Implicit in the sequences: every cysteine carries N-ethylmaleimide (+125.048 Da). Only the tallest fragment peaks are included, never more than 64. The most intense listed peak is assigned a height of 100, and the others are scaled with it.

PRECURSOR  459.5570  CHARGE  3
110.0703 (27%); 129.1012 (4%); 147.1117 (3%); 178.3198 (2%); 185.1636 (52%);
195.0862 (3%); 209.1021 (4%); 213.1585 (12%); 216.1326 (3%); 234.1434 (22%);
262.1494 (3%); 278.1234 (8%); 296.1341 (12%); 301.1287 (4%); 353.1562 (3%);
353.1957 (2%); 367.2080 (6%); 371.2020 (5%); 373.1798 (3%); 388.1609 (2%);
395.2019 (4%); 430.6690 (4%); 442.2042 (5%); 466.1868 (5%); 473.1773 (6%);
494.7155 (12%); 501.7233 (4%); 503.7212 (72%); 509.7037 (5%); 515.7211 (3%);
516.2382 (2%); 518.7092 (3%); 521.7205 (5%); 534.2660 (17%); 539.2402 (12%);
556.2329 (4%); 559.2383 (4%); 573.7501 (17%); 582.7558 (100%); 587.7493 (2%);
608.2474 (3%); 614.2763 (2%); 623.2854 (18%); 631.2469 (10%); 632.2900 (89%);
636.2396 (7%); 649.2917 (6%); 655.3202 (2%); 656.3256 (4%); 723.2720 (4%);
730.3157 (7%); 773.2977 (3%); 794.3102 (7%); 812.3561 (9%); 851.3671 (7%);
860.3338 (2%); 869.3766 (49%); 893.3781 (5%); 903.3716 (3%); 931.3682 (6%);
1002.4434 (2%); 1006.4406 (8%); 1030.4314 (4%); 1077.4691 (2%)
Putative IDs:
1. IVSAHGYDYHSK (99%)
Mods: none | Formula: C62H89N17O19 | Monoisotopic mass: 1375.6521 Da | Share of listed intensity explained: 82% | Measured neutral mass: 1375.649 Da | Residues whose order the peaks leave open: none
Matched peaks:
- immonium H, 110.07
- y1-H2O, 129.10
- y1, 147.11
- a2, 185.16
- internal HG, 195.09
- internal AH, 209.10
- b2, 213.16
- y2-H2O, 216.13
- y2, 234.14
- internal SAH-H2O, 278.12
- internal SAH, 296.13
- internal YH, 301.13
- internal SAHG, 353.16
- y3-H2O, 353.20
- y3, 371.20
- internal YHS, 388.16
- internal VSAH, 395.20
- internal HGYD, 473.18
- y8-H2O++, 494.72
- y8++, 503.72
- y4, 534.27
- y9++, 539.24
- y10-H2O++, 573.75
- y10++, 582.76
- y11-H2O++, 623.29
- y11++, 632.29
- y5, 649.29
- y6, 812.36
- y7-H2O, 851.37
- y7, 869.38
- y8, 1006.44
- y9, 1077.47

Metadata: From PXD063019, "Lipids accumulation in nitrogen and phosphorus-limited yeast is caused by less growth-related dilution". The study's record names Yarrowia lipolytica and Rhodotorula toruloides. Peptides were generated by digestion with trypsin. Peptides were fragmented with HCD.